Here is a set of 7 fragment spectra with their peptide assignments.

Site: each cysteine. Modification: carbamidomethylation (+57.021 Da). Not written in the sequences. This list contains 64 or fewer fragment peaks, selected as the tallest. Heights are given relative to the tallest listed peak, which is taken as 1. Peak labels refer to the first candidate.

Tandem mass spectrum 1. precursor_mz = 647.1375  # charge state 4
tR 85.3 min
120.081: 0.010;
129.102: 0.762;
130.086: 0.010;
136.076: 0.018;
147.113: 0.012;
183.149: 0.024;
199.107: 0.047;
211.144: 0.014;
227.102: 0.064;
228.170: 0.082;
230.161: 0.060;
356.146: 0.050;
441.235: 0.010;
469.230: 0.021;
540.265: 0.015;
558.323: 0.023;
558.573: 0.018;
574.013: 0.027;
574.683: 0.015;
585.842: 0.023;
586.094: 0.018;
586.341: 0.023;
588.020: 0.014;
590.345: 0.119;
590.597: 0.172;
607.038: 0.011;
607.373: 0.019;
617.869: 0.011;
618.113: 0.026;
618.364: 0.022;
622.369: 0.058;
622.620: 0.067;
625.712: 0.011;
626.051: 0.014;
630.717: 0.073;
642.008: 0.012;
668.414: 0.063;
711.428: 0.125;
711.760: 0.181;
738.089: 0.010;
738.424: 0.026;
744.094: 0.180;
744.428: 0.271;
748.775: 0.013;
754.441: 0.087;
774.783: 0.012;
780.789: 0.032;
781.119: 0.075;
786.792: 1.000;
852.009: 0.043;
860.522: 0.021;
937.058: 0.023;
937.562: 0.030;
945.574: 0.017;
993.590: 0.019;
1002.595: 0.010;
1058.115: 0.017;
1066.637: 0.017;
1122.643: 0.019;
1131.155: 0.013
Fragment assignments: y20+++ 786.792, y1-H2O+ 129.102, y18+++ isotope 711.760, y20++++ isotope 590.597, y18+++ 711.428, y20++++ 590.345, y19+++ 754.441, b2+ 228.170, y16+++ 630.717, y21++++ isotope 622.620, PE internal 227.102, y17+++ 668.414, y3++ 230.161, y21++++ 622.369, PEE internal 356.146, PE-CO internal 199.107, y14-NH3++ 852.009, y16-NH3++ isotope 937.562, y14+++ 574.013, y16-NH3++ 937.058, PEEI internal 469.230, y14++ 860.522, y19-NH3++ 1122.643, y15+++ isotope 607.373, y16++ 945.574, y18-NH3++ 1058.115, y18++ 1066.637, PEEIA internal 540.265, b2-NH3+ 211.144, y19++ 1131.155, y1+ 147.113, y15+++ 607.038, y1-NH3+ 130.086
Top candidate: VKPEEIAVPRLQSPLNILERRK
Confidence: 90%
Chemical formula: C115H201N35O32; Bond coverage: 10 of 21

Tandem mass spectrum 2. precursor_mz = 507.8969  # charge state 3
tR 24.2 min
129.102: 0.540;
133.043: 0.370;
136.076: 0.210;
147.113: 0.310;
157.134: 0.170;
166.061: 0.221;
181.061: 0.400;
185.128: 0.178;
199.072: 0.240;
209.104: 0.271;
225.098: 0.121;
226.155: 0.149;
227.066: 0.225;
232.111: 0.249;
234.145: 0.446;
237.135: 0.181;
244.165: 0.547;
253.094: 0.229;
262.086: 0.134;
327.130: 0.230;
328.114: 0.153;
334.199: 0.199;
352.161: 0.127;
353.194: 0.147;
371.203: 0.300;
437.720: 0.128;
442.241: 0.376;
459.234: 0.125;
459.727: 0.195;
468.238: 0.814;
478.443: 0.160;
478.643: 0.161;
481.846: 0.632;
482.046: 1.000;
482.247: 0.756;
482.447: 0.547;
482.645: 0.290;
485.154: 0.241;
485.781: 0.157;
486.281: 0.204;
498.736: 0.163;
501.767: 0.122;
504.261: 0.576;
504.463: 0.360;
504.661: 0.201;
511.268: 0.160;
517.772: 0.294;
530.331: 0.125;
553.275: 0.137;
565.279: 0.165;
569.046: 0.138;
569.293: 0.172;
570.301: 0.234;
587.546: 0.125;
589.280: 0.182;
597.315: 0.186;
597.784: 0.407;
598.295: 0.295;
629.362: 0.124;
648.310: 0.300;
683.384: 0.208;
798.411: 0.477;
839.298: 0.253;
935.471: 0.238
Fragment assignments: y8++ 468.238, y1-H2O+ 129.102, y7+ 798.411, y2+ 234.145, y10++ 597.784, y4+ 442.241, imm C(cam) 133.043, y1+ 147.113, y3+ 371.203, y11++ 648.310, y9++ 517.772, b7+ 839.298, a2+ 199.072, y8+ 935.471, y5+ 570.301, b2+ 227.066, y6+ 683.384, y8-NH3++ 459.727, y10-NH3++ 589.280, b3+ 328.114, y3-H2O+ 353.194, y5-NH3+ 553.275, VHD internal 352.161, y8-H2O++ 459.234
Top candidate: (pyro)-QDTCVHDLQAHSK
Confidence: 99%
Chemical formula: C62H96N20O23S; Bond coverage: 11 of 12

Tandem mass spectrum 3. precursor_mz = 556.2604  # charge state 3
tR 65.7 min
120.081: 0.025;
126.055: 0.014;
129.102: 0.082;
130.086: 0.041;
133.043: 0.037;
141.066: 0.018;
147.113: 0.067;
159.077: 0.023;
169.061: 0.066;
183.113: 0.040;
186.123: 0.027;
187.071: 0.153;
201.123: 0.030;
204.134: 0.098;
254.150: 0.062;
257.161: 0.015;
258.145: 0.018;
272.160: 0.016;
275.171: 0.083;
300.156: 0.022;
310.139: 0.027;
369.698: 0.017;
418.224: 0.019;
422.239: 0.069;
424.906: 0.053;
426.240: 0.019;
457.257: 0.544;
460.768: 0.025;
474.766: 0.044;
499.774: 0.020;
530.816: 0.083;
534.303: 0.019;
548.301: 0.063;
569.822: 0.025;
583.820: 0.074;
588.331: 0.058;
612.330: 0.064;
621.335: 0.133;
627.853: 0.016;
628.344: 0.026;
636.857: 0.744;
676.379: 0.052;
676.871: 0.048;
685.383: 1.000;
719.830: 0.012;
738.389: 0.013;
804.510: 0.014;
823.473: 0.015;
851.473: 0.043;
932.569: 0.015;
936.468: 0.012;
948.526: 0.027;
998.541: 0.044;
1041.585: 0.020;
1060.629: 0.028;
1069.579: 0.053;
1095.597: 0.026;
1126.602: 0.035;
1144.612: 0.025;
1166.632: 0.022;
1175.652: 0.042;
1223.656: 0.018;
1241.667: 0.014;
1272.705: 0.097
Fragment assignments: y2+ 275.171, y1-H2O+ 129.102, y1+ 147.113, y1-NH3+ 130.086, imm C(cam) 133.043, a2+ 201.123, imm F 120.081, y2-NH3+ 258.145, y2-H2O+ 257.161, y7+ 936.468, y11++ 719.830
Top candidate: EVCNDLGWRFDQK
Confidence: 90%
Chemical formula: C72H107N21O23S; Bond coverage: 4 of 12

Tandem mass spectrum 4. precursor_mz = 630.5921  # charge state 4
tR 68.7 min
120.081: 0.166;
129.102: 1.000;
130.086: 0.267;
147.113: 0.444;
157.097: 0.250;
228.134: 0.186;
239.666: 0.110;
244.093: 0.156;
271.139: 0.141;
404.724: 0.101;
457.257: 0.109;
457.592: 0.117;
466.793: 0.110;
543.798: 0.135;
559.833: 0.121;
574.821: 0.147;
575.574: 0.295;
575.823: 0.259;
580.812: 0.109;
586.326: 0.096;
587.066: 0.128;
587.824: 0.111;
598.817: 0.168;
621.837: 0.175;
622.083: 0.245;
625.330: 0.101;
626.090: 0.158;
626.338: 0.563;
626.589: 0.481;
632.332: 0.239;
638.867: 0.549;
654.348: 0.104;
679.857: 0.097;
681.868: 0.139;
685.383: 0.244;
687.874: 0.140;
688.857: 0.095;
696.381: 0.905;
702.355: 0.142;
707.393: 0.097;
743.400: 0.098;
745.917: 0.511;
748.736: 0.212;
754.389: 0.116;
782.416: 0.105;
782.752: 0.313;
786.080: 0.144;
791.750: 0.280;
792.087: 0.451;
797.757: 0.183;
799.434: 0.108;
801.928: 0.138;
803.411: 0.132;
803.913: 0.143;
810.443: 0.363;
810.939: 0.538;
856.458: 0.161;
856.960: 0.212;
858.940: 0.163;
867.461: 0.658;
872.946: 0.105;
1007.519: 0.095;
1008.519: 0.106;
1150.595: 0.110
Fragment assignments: y1-H2O+ 129.102, p-NH3++++ 626.338, p-NH3++++ isotope 626.589, b21+++ isotope 792.087, y1+ 147.113, b21+++ 791.750, y1-NH3+ 130.086, y11++ 685.383, y14++ isotope 856.960, b20+++ 748.736, imm F 120.081, y14++ 856.458, p-H2O++++ 626.090, y11+++ isotope 457.592, b11+ 1150.595, y11+++ 457.257, y13++ 799.434, b8++ 404.724, b7+ 707.393, y18++ 1007.519
Top candidate: HRVIGSGTNLDSARFRYLLSEK
Confidence: 90%
Chemical formula: C110H179N35O33; Bond coverage: 7 of 21

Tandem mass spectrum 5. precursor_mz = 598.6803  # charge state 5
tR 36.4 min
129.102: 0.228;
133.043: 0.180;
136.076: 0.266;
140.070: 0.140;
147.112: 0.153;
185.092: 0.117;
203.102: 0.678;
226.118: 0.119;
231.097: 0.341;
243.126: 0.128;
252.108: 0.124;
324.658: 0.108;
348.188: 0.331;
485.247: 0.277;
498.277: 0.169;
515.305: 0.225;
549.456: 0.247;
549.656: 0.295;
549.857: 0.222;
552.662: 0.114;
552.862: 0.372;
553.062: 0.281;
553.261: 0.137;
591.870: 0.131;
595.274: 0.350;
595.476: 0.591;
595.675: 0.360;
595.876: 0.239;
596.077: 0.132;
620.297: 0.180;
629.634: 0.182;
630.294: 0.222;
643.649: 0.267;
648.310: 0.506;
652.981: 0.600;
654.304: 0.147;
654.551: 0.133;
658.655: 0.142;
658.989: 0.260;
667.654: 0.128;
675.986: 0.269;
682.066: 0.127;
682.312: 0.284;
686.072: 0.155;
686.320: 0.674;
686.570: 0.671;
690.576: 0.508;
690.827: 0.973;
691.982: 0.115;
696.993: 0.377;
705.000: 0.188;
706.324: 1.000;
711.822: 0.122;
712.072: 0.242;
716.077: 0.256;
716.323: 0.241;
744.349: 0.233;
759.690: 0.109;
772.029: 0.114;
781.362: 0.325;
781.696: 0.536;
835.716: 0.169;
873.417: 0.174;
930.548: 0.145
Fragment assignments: b17+++ 706.324, a2+ 203.102, b16+++ 652.981, p-NH3^5 isotope 595.476, b19+++ isotope 781.696, y5+ 648.310, p-NH3^5 2nd isotope 595.675, p-NH3^5 595.274, b2+ 231.097, y3+ 348.188, b19+++ 781.362, y4+ 485.247, imm Y 136.076, p-NH3^5 3rd isotope 595.876, y1-H2O+ 129.102, y5-H2O+ 630.294, imm C(cam) 133.043, y7+ 873.417, b20+++ 835.716, y1+ 147.112, y4++ 243.126, y22^5 552.662, y5++ 324.658
Top candidate: TEPCNRPPRLCRQGYACPQYHNSK
Confidence: 90%
Chemical formula: C124H193N43O38S3; Bond coverage: 7 of 23

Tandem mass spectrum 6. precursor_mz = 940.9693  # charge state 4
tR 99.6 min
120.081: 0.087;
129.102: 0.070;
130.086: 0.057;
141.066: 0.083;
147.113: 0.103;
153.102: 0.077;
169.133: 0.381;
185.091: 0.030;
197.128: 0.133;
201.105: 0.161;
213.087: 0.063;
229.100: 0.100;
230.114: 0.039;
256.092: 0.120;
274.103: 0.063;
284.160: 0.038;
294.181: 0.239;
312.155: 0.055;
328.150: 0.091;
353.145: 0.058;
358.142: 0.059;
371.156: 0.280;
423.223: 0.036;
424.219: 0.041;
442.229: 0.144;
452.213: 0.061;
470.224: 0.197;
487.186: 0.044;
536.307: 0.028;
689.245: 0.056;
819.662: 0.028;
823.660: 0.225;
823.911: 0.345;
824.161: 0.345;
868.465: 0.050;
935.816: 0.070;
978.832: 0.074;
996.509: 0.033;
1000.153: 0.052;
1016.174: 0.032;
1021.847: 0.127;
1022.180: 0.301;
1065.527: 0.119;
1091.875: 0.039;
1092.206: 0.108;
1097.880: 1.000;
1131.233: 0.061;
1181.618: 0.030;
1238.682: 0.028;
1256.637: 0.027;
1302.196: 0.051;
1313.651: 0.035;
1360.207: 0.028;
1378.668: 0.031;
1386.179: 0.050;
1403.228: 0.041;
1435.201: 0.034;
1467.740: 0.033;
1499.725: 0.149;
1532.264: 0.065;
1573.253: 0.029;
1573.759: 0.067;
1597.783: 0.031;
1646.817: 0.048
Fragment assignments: y29+++ 1097.880, PV-CO internal 169.133, y27+++ isotope 1022.180, b4+ 371.156, y2+ 294.181, b5+ 470.224, PM-CO internal 201.105, a5+ 442.229, PV internal 197.128, y27+++ 1021.847, b3-H2O+ 256.092, y28+++ 1065.527, y1+ 147.113, PM internal 229.100, imm F 120.081, b2-H2O+ 141.066, y26+++ 978.832, y1-H2O+ 129.102, y25+++ 935.816, y27++ 1532.264, DP internal 213.087, b3+ 274.103, b5-H2O+ 452.213, PME internal 358.142, b4-H2O+ 353.145, y1-NH3+ 130.086, PMEESD internal 689.245, DPV internal 312.155, y23++ 1302.196, y23+++ 868.465, PMEE internal 487.186, y25++ 1403.228, y3+ 423.223, y18++ 996.509, y26++ 1467.740, y28++ 1597.783, DP-CO internal 185.091, y21++ 1181.618, y4+ 536.307
Top candidate: GTDPVPMEESDQLTIRPLGAGQEVGRSCIMLEFK
Confidence: 90%
Chemical formula: C160H262N44O54S3; Bond coverage: 14 of 33

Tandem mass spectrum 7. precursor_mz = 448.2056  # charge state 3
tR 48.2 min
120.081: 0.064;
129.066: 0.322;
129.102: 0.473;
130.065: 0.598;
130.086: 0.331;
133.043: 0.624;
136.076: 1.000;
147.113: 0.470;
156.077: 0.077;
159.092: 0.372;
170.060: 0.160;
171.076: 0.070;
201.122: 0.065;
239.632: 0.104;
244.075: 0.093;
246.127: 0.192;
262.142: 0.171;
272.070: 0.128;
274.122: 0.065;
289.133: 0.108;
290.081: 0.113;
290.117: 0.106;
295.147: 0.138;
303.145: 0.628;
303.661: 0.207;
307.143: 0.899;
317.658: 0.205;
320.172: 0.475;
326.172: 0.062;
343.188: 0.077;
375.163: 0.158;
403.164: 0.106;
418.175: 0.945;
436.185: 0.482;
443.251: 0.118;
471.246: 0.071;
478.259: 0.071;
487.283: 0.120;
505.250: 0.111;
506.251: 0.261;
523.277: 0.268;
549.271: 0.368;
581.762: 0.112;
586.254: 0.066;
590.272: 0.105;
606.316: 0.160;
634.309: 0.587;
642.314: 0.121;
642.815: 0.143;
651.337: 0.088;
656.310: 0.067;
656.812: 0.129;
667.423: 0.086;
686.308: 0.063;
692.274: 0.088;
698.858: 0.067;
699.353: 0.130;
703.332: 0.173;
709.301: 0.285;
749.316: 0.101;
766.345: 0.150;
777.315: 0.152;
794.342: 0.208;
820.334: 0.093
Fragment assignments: imm Y 136.076, y3-H2O+ 418.175, y2+ 307.143, b2-NH3+ 303.145, imm C(cam) 133.043, b4+ 634.309, y3+ 436.185, b2+ 320.172, y1-H2O+ 129.102, y1+ 147.113, imm W 159.092, y4+ 549.271, y1-NH3+ 130.086, y5+ 709.301, b3+ 506.251, b5+ 794.342, b4++ 317.658, CI-CO internal 246.127, a4+ 606.316, b5-NH3+ 777.315, a5+ 766.345, EC-H2O internal 272.070, EC internal 290.081, y8-NH3++ 581.762, y2-H2O+ 289.133, y2-NH3+ 290.117, CIE internal 403.164, y8++ 590.272, y6-NH3+ 820.334, y5-NH3+ 692.274, RW internal 343.188, RWQ internal 471.246, a3+ 478.259, CI internal 274.122
Top candidate: YRWQCIECK
Confidence: 99%
Chemical formula: C58H87N17O16S2; Bond coverage: 8 of 8

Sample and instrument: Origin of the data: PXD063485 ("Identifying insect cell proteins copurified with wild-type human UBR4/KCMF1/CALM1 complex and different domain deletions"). Sample organism: Trichoplusia ni. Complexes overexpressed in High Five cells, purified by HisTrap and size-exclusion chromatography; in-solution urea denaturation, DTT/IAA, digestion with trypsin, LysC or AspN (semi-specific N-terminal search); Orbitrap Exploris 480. Experimental condition: strain: High Five cells; material: purified recombinant human UBR4/KCMF1/CALM1 complex with copurified insect proteins; extract: HisTrap affinity and size-exclusion purification. enzyme=trypsin. Spectra from Orbitrap Exploris 480, fragmentation method HCD.